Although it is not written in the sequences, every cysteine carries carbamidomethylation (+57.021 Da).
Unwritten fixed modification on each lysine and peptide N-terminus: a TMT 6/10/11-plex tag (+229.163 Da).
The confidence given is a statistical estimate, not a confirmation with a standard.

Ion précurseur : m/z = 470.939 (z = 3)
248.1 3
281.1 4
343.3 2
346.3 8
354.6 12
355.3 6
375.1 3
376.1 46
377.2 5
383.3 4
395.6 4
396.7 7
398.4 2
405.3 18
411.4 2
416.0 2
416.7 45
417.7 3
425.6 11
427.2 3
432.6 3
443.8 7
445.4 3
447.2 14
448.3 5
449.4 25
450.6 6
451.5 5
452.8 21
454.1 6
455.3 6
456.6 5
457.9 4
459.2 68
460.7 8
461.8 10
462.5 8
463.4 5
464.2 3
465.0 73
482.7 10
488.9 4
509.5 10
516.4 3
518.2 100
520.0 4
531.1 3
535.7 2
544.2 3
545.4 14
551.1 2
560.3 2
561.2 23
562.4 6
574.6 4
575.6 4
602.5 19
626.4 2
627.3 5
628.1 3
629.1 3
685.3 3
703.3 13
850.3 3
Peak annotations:
  376.1 y(1) +K
  447.2 y(2) +A
  561.2 y(3) +N
  354.6 y(4)(2+) +M[+15.9949]
  405.3 y(5)(2+) +T
  703.3 b(5)
  850.3 b(6) +M[+15.9949]
  425.6 b(6)(2+)
  482.7 b(7)(2+) +N
  518.2 b(8)(2+) +A
  544.2 y(3)-NH3
  685.3 b(5)-H2O
  416.7 b(6)-H2O(2+)
  465.0 parent-H2O(3+)
  377.2 y(1) isotope
  448.3 y(2) isotope
  562.4 y(3) isotope
Call: STLATM[+15.9949]NAK
P(correct): 0.99
Calculated mass: 1409.7954 Da
Backbone bonds with an ion: 5 of 8
From protein: tRNA-dihydrouridine(16/17) synthase [NAD(P)(+)] (DUS1, P53759)
Measured neutral mass: 1409.795 Da
Residues whose order the peaks leave open: S1-A4

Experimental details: The sample was prepared from Saccharomyces cerevisiae. Sample conditions: run type: fraction series; method: TMT 2-plex, multinotch SPS-MS3, Orbitrap Fusion; fraction: fraction 2. Fragment m/z values are accurate only to about 0.5.